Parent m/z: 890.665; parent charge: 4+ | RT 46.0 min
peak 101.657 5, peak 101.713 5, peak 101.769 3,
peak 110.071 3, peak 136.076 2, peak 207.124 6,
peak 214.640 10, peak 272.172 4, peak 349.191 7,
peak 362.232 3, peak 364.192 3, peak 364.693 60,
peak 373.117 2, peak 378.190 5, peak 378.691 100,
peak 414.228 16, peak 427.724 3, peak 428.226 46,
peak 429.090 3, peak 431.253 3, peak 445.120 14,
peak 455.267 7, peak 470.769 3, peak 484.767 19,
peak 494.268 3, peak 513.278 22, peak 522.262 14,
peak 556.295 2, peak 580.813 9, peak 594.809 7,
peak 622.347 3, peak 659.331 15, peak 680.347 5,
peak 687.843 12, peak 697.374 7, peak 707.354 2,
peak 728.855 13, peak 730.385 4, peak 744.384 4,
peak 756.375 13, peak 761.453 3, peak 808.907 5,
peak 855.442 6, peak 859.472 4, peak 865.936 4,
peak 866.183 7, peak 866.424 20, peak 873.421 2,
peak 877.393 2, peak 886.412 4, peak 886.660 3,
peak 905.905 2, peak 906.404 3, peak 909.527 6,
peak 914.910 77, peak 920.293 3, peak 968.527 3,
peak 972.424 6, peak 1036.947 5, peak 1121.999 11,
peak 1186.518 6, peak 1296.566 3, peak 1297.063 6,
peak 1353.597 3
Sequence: [+304.2054]-GC[+57.0215]PHVLGYEGLEDPC[+57.0215]DSEESDVLPGDRPR
Confidence: firm, 99%
Mods: an iTRAQ 8-plex tag on the N-terminus, carbamidomethylation on C2 and carbamidomethylation on C15 | Molecular formula: C142[13C]7H231N42[15N]O54S2 | Matched intensity: 62% | Backbone bonds with an ion: 18 of 28 | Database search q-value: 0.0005
Peaks accounted for: 272.17 = y2 | 214.64 = y3++ | 697.37 = y6 | 349.19 = y6++ | 909.53 = y8 | 455.27 = y8++ | 556.30 = y10++ | 728.86 = y13++ | 972.42 = y17++ | 1036.95 = y18++ | 1122.00 = y20++ | 1186.52 = y21++ | 1296.57 = y23++ | 362.23 = b1 | 522.26 = b2 | 756.38 = b4 | 378.69 = b4++ | 855.44 = b5 | 428.23 = b5++ | 968.53 = b6 | 484.77 = b6++ | 513.28 = b7++ | 594.81 = b8++ | 659.33 = b9++ | 687.84 = b10++ | 744.38 = b11++ | 808.91 = b12++ | 866.42 = b13++ | 680.35 = y6-NH3 | 906.40 = y16-NH3++ | 494.27 = a2 | 886.41 = precursor-NH3++++ | 373.12 = DPC[+57.0215] internal | 110.07 = immonium H | 136.08 = immonium Y | 886.66 = precursor-NH3++++ isotope | 1297.06 = y23++ isotope

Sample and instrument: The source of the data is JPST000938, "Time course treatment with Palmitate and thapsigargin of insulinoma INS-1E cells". Taxon: Rattus rattus. Sample conditions: material: INS-1E insulinoma cells; strain: INS-1E. The protease here was trypsin. Instrument: LTQ Orbitrap Velos, HCD.